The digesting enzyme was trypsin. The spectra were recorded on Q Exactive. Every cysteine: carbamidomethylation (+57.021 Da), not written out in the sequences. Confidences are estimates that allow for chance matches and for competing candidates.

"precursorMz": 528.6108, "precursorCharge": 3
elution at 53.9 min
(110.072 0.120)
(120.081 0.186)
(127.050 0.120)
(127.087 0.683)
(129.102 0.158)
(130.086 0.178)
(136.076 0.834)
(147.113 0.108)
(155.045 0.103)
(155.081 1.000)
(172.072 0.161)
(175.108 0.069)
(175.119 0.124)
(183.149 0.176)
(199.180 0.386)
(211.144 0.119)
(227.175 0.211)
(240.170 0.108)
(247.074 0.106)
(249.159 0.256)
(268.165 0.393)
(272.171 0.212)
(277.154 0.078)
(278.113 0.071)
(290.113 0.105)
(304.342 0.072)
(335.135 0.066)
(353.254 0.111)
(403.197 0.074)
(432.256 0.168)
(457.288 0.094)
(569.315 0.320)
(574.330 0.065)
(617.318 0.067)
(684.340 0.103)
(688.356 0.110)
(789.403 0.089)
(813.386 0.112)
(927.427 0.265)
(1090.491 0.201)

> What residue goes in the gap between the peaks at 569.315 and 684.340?
The gap amounts to 115.025; the matching residue is aspartate (D) at residue mass 115.027.

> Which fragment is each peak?
110.072 immonium H, 127.087 a2, 136.076 immonium Y, 155.081 b2, 175.119 y1, 183.149 PL-CO internal, 199.180 LI-CO internal, 211.144 PL internal, 227.175 LI internal, 240.170 a3, 249.159 IY-CO internal, 268.165 b3, 277.154 IY internal, 278.113 YN internal, 432.256 y4, 569.315 y5, 684.340 y6, 813.386 y7, 927.427 y8, 1090.491 y9

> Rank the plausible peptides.
GPLIIYNEDHGVTR (confidence 0.99)

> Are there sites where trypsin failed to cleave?
No missed cleavages.

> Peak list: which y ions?
y1, y4, y5, y6, y7, y8 and y9.

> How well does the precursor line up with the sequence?
theoretical_mz=528.6107; error=+0.1 ppm.

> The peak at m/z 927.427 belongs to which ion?
The identity of the m/z 927.427 peak is y8: the last 8 residues (NEDHGVTR), charge 1+.